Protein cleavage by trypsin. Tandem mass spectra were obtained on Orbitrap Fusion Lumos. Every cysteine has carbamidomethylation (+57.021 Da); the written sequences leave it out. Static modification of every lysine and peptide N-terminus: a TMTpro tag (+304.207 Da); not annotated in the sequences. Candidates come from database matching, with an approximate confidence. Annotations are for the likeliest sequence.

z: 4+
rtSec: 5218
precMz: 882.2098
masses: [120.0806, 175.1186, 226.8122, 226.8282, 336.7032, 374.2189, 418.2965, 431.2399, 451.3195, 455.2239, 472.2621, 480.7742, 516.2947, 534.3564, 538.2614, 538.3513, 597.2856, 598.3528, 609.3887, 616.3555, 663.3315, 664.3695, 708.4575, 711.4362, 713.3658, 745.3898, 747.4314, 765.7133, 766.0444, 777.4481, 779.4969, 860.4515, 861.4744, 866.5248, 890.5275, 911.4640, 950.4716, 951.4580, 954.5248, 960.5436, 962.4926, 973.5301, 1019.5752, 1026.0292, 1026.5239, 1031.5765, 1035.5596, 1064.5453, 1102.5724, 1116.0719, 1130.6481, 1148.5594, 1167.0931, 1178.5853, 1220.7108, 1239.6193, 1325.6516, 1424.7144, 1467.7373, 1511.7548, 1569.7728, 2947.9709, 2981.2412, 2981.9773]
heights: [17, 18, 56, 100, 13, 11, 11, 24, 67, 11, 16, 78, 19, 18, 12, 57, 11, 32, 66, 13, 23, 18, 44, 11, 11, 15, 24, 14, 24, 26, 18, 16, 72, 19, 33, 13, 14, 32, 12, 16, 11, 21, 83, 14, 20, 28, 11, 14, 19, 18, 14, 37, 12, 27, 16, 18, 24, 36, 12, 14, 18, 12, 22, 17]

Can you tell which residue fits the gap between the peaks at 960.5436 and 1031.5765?
They sit 71.0329 apart, and that matches alanine (A) (residue mass 71.0371).

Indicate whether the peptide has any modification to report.
Yes. To report: oxidation on M12.

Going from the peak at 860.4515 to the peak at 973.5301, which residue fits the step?
Gap: 113.0786 | Match: leucine or isoleucine (L/I) | Residue mass: 113.0841

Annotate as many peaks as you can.
y1	175.1186
b1	418.2965
b5	747.4314
y21^3+	765.7133
y21^3+ iso1	766.0444
y7	860.4515
b6	861.4744
y16^2+	911.4640
b7	960.5436
y8	973.5301
y19^2+	1026.0292
y19^2+ iso1	1026.5239
b8	1031.5765
y9	1102.5724
b9	1130.6481
y10	1239.6193
y12	1467.7373

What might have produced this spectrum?
INSAGNVAVTPM(ox)GATGPTVDLHELTQDLLDR
Chance of being right: 99%